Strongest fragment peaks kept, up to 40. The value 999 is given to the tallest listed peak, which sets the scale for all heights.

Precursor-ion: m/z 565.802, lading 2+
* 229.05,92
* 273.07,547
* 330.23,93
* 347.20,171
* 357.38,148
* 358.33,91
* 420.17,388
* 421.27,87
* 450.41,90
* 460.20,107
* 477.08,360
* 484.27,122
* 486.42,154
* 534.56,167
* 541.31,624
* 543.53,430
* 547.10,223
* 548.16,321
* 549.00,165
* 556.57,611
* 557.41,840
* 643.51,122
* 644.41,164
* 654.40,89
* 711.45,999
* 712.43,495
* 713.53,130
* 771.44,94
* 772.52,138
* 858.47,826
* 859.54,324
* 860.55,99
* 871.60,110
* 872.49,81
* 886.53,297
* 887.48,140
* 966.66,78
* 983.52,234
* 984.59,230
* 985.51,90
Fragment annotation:
ion	m/z
y3 +SIK	347.20
y4 +H	484.27
y5 +G	541.31
y6 +I	654.40
y7 +G	711.45
y8 +F	858.47
b2 +[+57.0215]-TN	273.07
b3 +F	420.17
b4 +G	477.08
y3-NH3	330.23
b4-NH3	460.20
b9-H2O	966.66
precursor-H2O++	556.57
b3 13C	421.27
y7 13C	712.43
y8 13C	859.54
Top candidate: [+57.0215]-TNFGIGHSIK, probable
Modifications: carbamidomethylation on the N-terminus
Calculated mass: 1129.5880 Da
Intensity explained: 56%
Backbone bonds with an ion: 6 of 9
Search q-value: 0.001

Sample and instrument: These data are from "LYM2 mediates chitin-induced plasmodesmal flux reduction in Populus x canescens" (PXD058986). Species sampled: Populus tremula x Populus alba. Sample details: strain: INRA 717-1B4; material: leaf; extract: chitin bead affinity pull-down, SDS-PAGE gel slice in-gel tryptic digest. The proteins had been digested by trypsin. Instrument used: LTQ Orbitrap Velos. Fragment tolerance: 0.5 m/z.